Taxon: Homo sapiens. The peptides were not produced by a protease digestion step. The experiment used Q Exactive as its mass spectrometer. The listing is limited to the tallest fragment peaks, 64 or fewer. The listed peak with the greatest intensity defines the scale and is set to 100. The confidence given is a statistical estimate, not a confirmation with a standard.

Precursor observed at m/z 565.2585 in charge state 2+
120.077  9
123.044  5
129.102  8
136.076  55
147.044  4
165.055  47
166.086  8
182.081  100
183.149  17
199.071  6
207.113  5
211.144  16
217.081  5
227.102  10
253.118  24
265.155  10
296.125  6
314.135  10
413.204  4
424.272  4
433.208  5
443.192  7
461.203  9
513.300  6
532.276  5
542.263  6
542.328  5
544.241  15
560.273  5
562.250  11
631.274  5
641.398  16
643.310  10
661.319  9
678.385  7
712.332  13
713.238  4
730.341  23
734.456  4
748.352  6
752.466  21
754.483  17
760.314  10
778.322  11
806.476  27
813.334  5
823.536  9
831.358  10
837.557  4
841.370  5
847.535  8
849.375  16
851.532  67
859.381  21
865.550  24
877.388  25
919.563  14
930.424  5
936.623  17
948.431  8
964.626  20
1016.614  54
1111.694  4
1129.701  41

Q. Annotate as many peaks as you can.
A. 136.08 = immonium Y; 182.08 = y1; 253.12 = y2; 296.13 = internal PES-H2O; 314.14 = internal PES; 413.20 = b4; 461.20 = internal PESF; 532.28 = a5; 542.26 = b5-H2O; 560.27 = b5; 562.25 = internal PESFT; 643.31 = b6-H2O; 661.32 = b6; 730.34 = b7-H2O; 748.35 = b7; 859.38 = b8-H2O; 877.39 = b8; 930.42 = b9-H2O; 948.43 = b9

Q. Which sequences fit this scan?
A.
1. VPESFTSEAY	98%
Probable co-eluting peptide: LPIKDGKLVF, charge 2, m/z 565.36; its peaks: 166.09 = y1; 211.14 = b2; 265.16 = y2; 678.39 = y6; 752.47 = b7; 806.48 = y7; 865.55 = b8; 919.56 = y8; 1016.61 = y9